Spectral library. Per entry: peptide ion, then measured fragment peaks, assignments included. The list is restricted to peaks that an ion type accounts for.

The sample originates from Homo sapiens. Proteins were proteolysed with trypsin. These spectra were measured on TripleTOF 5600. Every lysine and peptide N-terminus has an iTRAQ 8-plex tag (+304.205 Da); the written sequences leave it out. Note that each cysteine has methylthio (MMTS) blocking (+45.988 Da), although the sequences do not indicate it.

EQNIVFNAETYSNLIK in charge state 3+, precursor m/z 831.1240
m/z: 451.320 | I: 100 <y1>
m/z: 564.401 | I: 92 <y2>
m/z: 888.503 | I: 83 <b5>
m/z: 676.359 | I: 81 <b3>
m/z: 789.442 | I: 72 <b4>
m/z: 136.077 | I: 29 <immonium Y>
m/z: 1035.580 | I: 26 <b6>
m/z: 878.552 | I: 23 <y5>
m/z: 562.313 | I: 21 <b2>
m/z: 262.119 | I: 17 <int. FN>
m/z: 1220.656 | I: 16 <b8>
m/z: 677.481 | I: 13 <y3>
m/z: 1149.632 | I: 13 <b7>
m/z: 791.529 | I: 12 <y4>
m/z: 284.126 | I: 9 <int. AET-H2O>
m/z: 305.213 | I: 9 <tag ion>
m/z: 315.131 | I: 8 <int. NAE>
m/z: 333.154 | I: 8 <int. FNA>
m/z: 1041.608 | I: 8 <y6>
m/z: 302.132 | I: 7 <int. AET>
m/z: 315.169 | I: 6 <int. SNL>
Match confidence: very strong

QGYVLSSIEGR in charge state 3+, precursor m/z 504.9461
m/z: 490.289 | I: 100 <b2>
m/z: 653.356 | I: 100 <b3>
m/z: 433.267 | I: 95 <b1>
m/z: 136.077 | I: 91 <immonium Y>
m/z: 648.336 | I: 77 <y6>
m/z: 761.418 | I: 75 <y7>
m/z: 752.428 | I: 52 <b4>
m/z: 305.214 | I: 47 <tag ion>
m/z: 175.120 | I: 47 <y1>
m/z: 625.362 | I: 41 <a3>
m/z: 561.293 | I: 39 <y5>
m/z: 232.141 | I: 36 <y2>
m/z: 361.189 | I: 27 <y3>
m/z: 474.263 | I: 20 <y4>
m/z: 158.094 | I: 18 <y1-NH3>
Match confidence: very strong

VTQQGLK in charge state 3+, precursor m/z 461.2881
m/z: 451.316 | I: 100 <y1>
m/z: 404.279 | I: 61 <b1>
m/z: 305.211 | I: 25 <tag ion>
m/z: 621.424 | I: 23 <y3>
m/z: 487.318 | I: 21 <b2-H2O>
m/z: 505.328 | I: 12 <b2>
m/z: 564.391 | I: 9 <y2>
m/z: 633.393 | I: 9 <b3>
m/z: 732.451 | I: 8 <y4-NH3>
m/z: 615.370 | I: 6 <b3-H2O>
m/z: 818.468 | I: 6 <b5>
Match confidence: strong

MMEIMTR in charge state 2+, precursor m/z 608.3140
m/z: 696.330 | I: 100 <b3>
m/z: 436.252 | I: 81 <b1>
m/z: 567.303 | I: 67 <b2>
m/z: 809.414 | I: 55 <b4>
m/z: 158.095 | I: 50 <y1-NH3>
m/z: 520.301 | I: 40 <y4>
m/z: 668.351 | I: 40 <a3>
m/z: 780.372 | I: 40 <y6>
m/z: 390.174 | I: 30 <y3-NH3>
m/z: 649.327 | I: 30 <y5>
m/z: 940.462 | I: 20 <b5>
Match confidence: very strong

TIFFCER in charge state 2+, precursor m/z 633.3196
m/z: 175.119 | I: 100 <y1>
m/z: 519.344 | I: 51 <b2>
m/z: 406.267 | I: 51 <b1>
m/z: 666.420 | I: 44 <b3>
m/z: 813.471 | I: 40 <b4>
m/z: 747.298 | I: 37 <y5>
m/z: 600.233 | I: 35 <y4>
m/z: 583.206 | I: 26 <y4-NH3>
m/z: 453.158 | I: 23 <y3>
m/z: 158.094 | I: 23 <y1-NH3>
m/z: 436.135 | I: 21 <y3-NH3>
m/z: 304.164 | I: 14 <y2>
m/z: 305.215 | I: 14 <tag ion>
m/z: 501.340 | I: 13 <b2-H2O>
m/z: 1091.512 | I: 12 <b6>
Match confidence: very strong